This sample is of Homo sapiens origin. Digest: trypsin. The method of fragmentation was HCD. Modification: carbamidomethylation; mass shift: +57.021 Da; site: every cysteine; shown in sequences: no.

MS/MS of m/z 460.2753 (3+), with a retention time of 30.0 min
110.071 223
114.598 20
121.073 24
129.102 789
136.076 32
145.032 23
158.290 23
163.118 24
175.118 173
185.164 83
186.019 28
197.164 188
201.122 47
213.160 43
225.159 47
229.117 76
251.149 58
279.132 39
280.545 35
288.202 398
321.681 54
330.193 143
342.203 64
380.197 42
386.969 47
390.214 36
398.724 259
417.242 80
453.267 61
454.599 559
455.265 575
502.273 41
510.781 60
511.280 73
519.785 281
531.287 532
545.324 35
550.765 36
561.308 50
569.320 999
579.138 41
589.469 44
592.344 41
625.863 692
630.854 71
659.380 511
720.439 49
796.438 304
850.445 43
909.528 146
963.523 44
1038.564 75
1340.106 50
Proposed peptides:
  KIVEIHKNELR (confidence 99%)
Calculated monoisotopic mass: 1377.8092 Da | Error: -3.7 ppm | Intensity explained: 79% | Cleavages seen: 10 of 10 | Protein's organism: Homo sapiens | Neutral mass: 1377.804 Da | Residues the ladder does not order: none
Peak annotations: 110.071 -> immonium H; 175.118 -> y(1); 185.164 -> IV-CO internal; 201.122 -> VE-CO internal; 213.160 -> IV internal; 225.159 -> b(2)-NH3; 229.117 -> VE internal; 251.149 -> IH internal; 288.202 -> y(2); 321.681 -> y(5)-NH3^2; 330.193 -> y(5)^2; 342.203 -> IVE internal; 390.214 -> y(6)-NH3^2; 398.724 -> y(6)^2; 417.242 -> y(3); 453.267 -> b(4)-NH3; 454.599 -> p-NH3^3; 455.265 -> y(7)^2; 510.781 -> y(8)-H2O^2; 511.280 -> y(8)-H2O^2 iso1; 519.785 -> y(8)^2; 531.287 -> y(4); 569.320 -> y(9)^2; 625.863 -> y(10)^2; 659.380 -> y(5); 720.439 -> b(6); 796.438 -> y(6); 909.528 -> y(7); 1038.564 -> y(8)